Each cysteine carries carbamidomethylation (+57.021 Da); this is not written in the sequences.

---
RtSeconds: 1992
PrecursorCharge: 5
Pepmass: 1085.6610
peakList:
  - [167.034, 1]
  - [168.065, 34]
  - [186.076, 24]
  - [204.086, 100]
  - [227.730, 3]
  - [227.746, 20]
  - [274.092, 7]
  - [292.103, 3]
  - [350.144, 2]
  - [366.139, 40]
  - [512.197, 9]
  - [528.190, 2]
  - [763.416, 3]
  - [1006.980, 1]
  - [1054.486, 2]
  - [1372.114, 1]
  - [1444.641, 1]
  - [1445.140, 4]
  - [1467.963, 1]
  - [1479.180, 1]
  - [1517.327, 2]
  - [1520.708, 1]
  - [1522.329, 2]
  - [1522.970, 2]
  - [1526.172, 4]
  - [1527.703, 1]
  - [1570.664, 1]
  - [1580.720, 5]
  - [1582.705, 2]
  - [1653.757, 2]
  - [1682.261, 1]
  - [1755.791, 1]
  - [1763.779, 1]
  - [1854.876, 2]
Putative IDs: no reliable match
Neutral mass: 5423.269 Da

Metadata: Protease for the digest: trypsin. Note that fragmentation was by HCD.